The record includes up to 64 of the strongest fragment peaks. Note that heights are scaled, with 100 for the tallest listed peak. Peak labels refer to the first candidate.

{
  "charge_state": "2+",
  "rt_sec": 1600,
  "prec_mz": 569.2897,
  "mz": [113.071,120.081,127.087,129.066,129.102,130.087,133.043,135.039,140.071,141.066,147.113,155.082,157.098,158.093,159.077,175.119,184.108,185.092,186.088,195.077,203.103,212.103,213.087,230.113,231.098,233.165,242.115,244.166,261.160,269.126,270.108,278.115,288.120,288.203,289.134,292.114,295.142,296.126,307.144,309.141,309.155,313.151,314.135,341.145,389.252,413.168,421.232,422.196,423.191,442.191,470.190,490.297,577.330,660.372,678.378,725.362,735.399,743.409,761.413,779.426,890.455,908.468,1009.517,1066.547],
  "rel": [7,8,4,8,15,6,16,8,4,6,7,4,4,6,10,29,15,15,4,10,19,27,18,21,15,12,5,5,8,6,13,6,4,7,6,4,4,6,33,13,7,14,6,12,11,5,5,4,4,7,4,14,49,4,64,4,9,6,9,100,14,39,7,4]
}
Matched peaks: 129.066 b2 | 141.066 int GT-H2O | 158.093 y1-NH3 | 159.077 int GT | 175.119 y1 | 185.092 int TT-H2O | 203.103 int TT | 212.103 b3-H2O | 213.087 int TE-H2O | 230.113 b3 | 231.098 int TE | 270.108 int GTE-H2O | 288.120 int GTE | 288.203 y2 | 341.145 b4-H2O | 389.252 y3 | 442.191 b5-H2O | 490.297 y4 | 577.330 y5 | 660.372 y6-H2O | 678.378 y6 | 761.413 y7-H2O | 779.426 y7 | 890.455 y8-H2O | 908.468 y8 | 1009.517 y9 | 1066.547 y10
Hits: {"AGTETTSTTLR": 0.99}
Modifications: none; Chemical formula: C45H80N14O20; Precursor mass error: -2.2 ppm; Neutral mass: 1136.565 Da; Residues whose order the peaks leave open: none

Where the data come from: Taxonomy: Homo sapiens. Recorded for this sample: clinical group: histologically normal; time: adult; material: liver; extract: basic reversed-phase peptide fractionation; method: basic reversed-phase fractionation, LTQ Orbitrap Elite; fraction: 23. The peptide ions were fragmented by HCD.